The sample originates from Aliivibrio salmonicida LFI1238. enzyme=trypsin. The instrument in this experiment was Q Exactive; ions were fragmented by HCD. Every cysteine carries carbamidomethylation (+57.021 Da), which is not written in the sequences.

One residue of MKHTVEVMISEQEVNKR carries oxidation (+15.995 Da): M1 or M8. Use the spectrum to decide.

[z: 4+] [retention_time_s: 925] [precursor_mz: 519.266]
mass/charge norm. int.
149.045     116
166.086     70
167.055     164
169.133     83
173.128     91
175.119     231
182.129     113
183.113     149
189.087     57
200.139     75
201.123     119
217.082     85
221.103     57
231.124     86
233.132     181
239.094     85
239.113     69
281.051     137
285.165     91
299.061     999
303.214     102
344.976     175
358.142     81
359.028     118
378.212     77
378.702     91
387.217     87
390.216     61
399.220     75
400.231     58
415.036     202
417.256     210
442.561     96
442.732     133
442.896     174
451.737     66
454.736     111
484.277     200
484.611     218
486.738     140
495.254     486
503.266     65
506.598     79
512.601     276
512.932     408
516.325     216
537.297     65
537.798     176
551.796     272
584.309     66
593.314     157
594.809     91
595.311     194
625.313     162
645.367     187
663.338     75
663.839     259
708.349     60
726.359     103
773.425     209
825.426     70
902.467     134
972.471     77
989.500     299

site: M8 | peptide: MKHTVEVM(ox)ISEQEVNKR. Supporting ion data: y10^2+ at 625.313, b6 at 726.359 and b7 at 825.426. Fit: M8, not M1.

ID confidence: 99%
Assigned peaks:
175.119  y1
303.214  y2
378.212  y6-18^2+
378.702  y6-17^2+
387.217  y6^2+
400.231  y3-17
417.256  y3
442.732  y7-18^2+
451.737  y7^2+
486.738  b8^2+
495.254  y8^2+
503.266  precursor-64^4+
516.325  y4
551.796  y9^2+
593.314  y10-64^2+
625.313  y10^2+
645.367  y5
708.349  b6-18
726.359  b6
773.425  y6
825.426  b7
902.467  y7
972.471  b8
989.500  y8